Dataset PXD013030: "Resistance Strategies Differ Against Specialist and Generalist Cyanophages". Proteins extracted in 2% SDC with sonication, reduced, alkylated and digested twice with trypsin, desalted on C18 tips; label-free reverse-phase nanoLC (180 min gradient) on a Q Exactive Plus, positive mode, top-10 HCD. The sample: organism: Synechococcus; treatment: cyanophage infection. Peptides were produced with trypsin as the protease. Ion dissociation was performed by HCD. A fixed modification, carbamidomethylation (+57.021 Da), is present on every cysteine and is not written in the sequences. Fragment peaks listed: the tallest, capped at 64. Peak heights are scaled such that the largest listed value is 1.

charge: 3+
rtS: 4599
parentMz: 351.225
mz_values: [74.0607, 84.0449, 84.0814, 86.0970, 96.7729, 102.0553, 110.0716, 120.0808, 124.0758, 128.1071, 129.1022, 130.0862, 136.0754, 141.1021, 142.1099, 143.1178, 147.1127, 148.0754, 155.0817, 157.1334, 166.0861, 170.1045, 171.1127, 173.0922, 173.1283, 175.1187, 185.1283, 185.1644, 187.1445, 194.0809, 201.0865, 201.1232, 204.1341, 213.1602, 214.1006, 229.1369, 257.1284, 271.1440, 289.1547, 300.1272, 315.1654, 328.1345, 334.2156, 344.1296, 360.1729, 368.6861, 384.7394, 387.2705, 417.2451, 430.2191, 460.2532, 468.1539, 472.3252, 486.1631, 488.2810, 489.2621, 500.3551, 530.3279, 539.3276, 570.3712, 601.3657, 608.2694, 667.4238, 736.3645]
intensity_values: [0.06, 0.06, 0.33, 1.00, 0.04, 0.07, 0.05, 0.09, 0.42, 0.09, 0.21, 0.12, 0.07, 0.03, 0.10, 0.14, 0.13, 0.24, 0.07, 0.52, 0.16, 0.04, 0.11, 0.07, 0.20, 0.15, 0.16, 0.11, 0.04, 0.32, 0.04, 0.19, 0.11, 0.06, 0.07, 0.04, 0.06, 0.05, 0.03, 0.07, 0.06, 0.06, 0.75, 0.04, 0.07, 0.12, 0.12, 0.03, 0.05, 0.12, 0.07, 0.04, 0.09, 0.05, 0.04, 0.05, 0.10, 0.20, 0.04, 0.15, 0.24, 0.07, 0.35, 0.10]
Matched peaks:
147.11 → y1 +K
74.06 → y1²⁺
570.37 → y5
667.42 → y6 +P
334.22 → y6²⁺
384.74 → y7²⁺ +T
185.13 → b2 +AL
129.10 → y1-H2O
130.09 → y1-NH3
157.13 → a2
84.08 → immonium K-NH3
86.10 → immonium L/I
Putative peptide: ALVTPGIRPK
Reliability: secure, 99%
Molecular formula: C48H86N14O12 | Monoisotopic mass: 1050.6550 Da | Backbone bonds with an ion: 5 of 9 | Cleavage: one end was not made by the enzyme